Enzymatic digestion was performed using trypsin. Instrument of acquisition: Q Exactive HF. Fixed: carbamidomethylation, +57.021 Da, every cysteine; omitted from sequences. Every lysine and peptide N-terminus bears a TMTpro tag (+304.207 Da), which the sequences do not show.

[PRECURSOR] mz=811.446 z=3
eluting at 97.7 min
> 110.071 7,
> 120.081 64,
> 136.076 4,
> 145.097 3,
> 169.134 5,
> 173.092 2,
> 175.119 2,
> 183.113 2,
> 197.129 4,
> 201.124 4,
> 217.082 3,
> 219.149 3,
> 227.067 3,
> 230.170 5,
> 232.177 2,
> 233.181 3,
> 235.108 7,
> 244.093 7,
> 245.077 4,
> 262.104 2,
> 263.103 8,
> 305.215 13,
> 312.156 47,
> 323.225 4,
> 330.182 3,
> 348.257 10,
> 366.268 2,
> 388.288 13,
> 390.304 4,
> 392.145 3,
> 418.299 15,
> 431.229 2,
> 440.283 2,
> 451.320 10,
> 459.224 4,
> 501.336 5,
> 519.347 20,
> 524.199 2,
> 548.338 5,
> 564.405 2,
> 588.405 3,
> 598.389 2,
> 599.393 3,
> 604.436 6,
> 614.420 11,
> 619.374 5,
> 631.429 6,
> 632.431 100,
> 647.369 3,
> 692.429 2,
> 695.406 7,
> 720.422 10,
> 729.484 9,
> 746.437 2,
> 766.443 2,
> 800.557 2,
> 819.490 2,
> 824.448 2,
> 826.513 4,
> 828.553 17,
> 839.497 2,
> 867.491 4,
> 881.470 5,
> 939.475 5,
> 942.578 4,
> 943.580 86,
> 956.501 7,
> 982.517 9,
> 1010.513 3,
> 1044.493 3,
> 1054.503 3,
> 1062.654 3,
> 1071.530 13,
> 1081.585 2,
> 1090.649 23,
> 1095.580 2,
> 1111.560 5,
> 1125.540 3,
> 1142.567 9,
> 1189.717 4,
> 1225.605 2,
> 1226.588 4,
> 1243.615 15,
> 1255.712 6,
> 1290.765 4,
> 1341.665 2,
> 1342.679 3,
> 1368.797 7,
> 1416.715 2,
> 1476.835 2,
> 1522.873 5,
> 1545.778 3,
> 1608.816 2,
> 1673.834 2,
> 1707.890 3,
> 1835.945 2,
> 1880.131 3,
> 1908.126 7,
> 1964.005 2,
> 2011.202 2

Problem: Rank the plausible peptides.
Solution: ITLPVDFVTADKFDEN - near certain

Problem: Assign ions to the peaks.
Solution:
262.104 → y2
524.199 → y4
956.501 → y5
1071.530 → y6
1142.567 → y7
1243.615 → y8
1342.679 → y9
418.299 → b1
519.347 → b2
632.431 → b3
729.484 → b4
828.553 → b5
943.580 → b6
1090.649 → b7
1189.717 → b8
1290.765 → b9
1476.835 → b11
244.093 → y2-H2O
245.077 → y2-NH3
939.475 → y5-NH3
1054.503 → y6-NH3
1125.540 → y7-NH3
1225.605 → y8-H2O
1226.588 → y8-NH3
501.336 → b2-H2O
614.420 → b3-H2O
390.304 → a1
604.436 → a3
800.557 → a5
1062.654 → a7
145.097 → internal-TA-CO
169.134 → internal-PV-CO
173.092 → internal-TA
183.113 → internal-VT-H2O
197.129 → internal-PV
201.124 → internal-VT
235.108 → internal-DF-CO
263.103 → internal-DF
312.156 → internal-PVD
392.145 → internal-FDE
459.224 → internal-PVDF
548.338 → internal-DK
619.374 → internal-ADK
695.406 → internal-DKF
720.422 → internal-TADK
766.443 → internal-ADKF
824.448 → internal-KFDE
120.081 → Imm-F
305.215 → cleaved tag

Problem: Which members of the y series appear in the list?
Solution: y2, y4, y5, y6, y7, y8 and y9.

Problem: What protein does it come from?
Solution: Phosphoglycerate kinase 1 (Pgk1, P16617), residues 280 to 295.

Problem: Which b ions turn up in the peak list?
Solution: b1, b2, b3, b4, b5, b6, b7, b8, b9 and b11.

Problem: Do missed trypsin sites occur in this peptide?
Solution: 1 missed: after K12.